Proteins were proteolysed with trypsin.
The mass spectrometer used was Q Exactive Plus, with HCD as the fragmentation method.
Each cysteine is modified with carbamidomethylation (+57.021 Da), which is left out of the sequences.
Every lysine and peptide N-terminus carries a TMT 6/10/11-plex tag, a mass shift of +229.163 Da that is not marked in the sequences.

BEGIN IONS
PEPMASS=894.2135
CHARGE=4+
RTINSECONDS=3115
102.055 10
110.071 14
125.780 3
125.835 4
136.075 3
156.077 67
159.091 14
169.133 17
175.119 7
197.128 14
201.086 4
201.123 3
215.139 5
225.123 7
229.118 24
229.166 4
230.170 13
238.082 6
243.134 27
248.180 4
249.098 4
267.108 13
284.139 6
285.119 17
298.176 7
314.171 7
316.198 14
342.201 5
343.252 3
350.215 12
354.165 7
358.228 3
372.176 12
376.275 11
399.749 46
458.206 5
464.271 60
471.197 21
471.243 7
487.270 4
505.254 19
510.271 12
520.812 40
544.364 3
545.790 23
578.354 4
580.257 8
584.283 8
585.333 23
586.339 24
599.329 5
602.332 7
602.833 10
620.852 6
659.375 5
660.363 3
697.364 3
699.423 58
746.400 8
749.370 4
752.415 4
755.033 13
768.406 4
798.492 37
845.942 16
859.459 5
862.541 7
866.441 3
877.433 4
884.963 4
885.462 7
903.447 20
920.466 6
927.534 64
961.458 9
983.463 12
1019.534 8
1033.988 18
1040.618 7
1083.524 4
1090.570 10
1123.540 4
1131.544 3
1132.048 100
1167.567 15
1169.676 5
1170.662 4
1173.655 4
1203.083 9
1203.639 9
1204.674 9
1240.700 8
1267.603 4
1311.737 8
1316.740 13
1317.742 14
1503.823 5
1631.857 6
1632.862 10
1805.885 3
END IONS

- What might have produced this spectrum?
  GGELIVELEAAPVTCPTCEKPLMDVACR (confident)

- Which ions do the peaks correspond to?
  y1 +R 175.119, y4 +VAC 505.254, y8 961.458, y13 1805.885, y13^2+ 903.447, y14^2+ +C 983.463, y15^2+ +T 1033.988, y16^2+ +V 1083.524, y17^2+ +P 1132.048, y17^3+ 755.033, y18^2+ +A 1167.567, y19^2+ +A 1203.083, y20^2+ +E 1267.603, b4 586.339, b5 +I 699.423, b6 +V 798.492, b7 +E 927.534, b8 +L 1040.618, b10 +EA 1240.700, b11 +A 1311.737, y17-NH3^2+ 1123.540, int PVT 298.176, int LEA 314.171, int IVE 342.201, int ELE-H2O 354.165, int ELE 372.176, int PVTC 458.206, int VELE 471.243, immonium E 102.055, cleaved tag 230.170

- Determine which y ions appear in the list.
  y1, y4, y8, y13, y14, y15, y16, y17, y18, y19 and y20.

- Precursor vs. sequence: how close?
  Calculation gives m/z 894.2102, hence an error of +3.7 ppm.

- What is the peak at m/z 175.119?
  m/z 175.119 is assigned as y1, that is, the last residue (R), charge 1+.

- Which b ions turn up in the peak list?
  b4, b5, b6, b7, b8, b10 and b11.